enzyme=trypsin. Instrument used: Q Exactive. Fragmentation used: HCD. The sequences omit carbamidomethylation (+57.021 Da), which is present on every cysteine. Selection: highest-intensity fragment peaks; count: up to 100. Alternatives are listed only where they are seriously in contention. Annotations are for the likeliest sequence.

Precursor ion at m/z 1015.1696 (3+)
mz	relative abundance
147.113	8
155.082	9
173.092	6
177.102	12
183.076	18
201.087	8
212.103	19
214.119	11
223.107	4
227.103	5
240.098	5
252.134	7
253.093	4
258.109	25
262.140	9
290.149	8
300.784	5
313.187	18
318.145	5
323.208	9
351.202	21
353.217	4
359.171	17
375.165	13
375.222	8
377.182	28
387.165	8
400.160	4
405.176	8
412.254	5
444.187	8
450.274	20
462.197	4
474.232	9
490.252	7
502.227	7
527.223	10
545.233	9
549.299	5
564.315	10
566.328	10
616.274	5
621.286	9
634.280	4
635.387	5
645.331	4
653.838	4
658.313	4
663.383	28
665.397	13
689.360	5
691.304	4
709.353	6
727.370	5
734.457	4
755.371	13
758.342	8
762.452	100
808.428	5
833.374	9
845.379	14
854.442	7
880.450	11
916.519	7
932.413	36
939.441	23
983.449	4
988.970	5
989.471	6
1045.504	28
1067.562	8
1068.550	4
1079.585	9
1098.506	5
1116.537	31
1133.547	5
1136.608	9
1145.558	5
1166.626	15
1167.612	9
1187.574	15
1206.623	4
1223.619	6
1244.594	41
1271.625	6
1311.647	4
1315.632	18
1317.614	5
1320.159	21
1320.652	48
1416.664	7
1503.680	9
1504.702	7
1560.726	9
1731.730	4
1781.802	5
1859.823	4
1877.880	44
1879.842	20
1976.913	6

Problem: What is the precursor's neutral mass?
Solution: 3042.487 Da; that is (m/z − 1.00728) times 3.

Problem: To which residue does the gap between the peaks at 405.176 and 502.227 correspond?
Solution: A difference of 97.051 is observed; it matches proline (P), residue mass 97.053.

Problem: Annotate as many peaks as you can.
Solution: 147.113: y(1) +K | 262.140: y(2) +D | 375.222: y(3) +I | 490.252: y(4) +D | 621.286: y(5) +M | 758.342: y(6) +H | 845.379: y(7) +S | 932.413: y(8) +S | 1045.504: y(9) +I | 1116.537: y(10) +A | 1187.574: y(11) +A | 1244.594: y(12) +G | 1315.632: y(13) +A | 658.313: y(13) 2+ | 1416.664: y(14) +T | 1560.726: y(16) +GS | 1877.880: y(19) +PGY | 939.441: y(19) 2+ | 1976.913: y(20) +V | 988.970: y(20) 2+ | 1271.625: y(26) 2+ | 1320.159: y(27) 2+ +P | 201.087: b(2) +EA | 258.109: b(3) +G | 405.176: b(4) +F | 502.227: b(5) +P | 755.371: b(8) +PGV | 854.442: b(9) +V | 1067.562: b(11) +NV | 1166.626: b(12) +V | 1098.506: y(10)-H2O | 1311.647: y(27)-NH3 2+ | 183.076: b(2)-H2O | 240.098: b(3)-H2O | 387.165: b(4)-H2O | 173.092: a(2) | 377.182: a(4) | 474.232: a(5) | 155.082: int(PG) | 214.119: int(VN) | 252.134: int(PPG) | 313.187: int(VVN) | 318.145: int(PGY) | 351.202: int(PPGV) | 353.217: int(PGVV) | 375.165: int(PGYG) | 412.254: int(VVNV) | 462.197: int(PGYGS) | 564.315: int(PPGVVN) | 566.328: int(PGVVNV) | 989.471: y(20) 2+ 13C | 1320.652: y(27) 2+ 13C

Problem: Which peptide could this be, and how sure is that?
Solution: EAGFPPGVVNVVPGYGSTAGAAISSHMDIDK (high)

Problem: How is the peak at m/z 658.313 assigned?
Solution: m/z: 658.313 | Ion: y(13) 2+ | Description: the last 13 residues (AGAAISSHMDIDK), charge 2+

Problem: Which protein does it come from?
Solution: Aldehyde dehydrogenase, cytosolic 1 (Aldh1a7, P13601), residues 211 to 241.